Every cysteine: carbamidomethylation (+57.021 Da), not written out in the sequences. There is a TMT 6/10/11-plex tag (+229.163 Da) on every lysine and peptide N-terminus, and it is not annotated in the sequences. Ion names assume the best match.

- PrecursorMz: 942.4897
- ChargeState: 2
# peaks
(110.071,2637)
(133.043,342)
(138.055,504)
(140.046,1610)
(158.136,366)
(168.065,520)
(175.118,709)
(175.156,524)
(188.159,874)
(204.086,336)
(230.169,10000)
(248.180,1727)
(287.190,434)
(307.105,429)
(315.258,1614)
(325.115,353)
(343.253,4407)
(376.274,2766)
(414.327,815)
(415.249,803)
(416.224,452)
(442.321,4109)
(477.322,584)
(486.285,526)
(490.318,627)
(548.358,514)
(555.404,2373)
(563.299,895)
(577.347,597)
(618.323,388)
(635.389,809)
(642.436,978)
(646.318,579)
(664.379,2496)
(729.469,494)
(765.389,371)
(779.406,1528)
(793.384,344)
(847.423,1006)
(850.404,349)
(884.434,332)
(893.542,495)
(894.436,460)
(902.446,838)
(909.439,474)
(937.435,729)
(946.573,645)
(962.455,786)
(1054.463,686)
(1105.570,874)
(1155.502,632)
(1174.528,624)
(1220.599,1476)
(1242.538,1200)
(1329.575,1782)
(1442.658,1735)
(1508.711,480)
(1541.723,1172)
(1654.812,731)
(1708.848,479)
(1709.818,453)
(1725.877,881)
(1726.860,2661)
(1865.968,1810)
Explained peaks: 376.274 (y1); 490.318 (y2); 577.347 (y3); 664.379 (y4); 779.406 (y5); 894.436 (y6); 1054.463 (y7); 1155.502 (y8); 1242.538 (y9); 1329.575 (y10); 1442.658 (y11); 1541.723 (y12); 343.253 (b1); 442.321 (b2); 555.404 (b3); 642.436 (b4); 729.469 (b5); 1105.570 (b8); 1220.599 (b9); 1508.711 (b12); 315.258 (a1); 414.327 (a2); 133.043 (immonium C(cam)); 230.169 (tag ion)
Peptide call: LVLSSTCDDSSNK [0.99]
PTMs: only the fixed ones; Calculated mass: 1882.9712 Da; Error: -3.4 ppm; Backbone bonds with an ion: 12 of 12; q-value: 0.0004; Precursor neutral mass: 1882.965 Da; Order not fixed by the main ion series: none

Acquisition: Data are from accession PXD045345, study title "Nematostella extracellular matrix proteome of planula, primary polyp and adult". The specimen is from Nematostella vectensis. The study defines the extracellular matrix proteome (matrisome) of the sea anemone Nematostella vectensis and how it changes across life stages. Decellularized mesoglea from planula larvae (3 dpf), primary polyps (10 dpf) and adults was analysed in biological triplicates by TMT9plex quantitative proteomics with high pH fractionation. Experimental condition: material: decellularized mesoglea (extracellular matrix). Enzymatic digestion was performed using trypsin. Spectrometer: Q Exactive.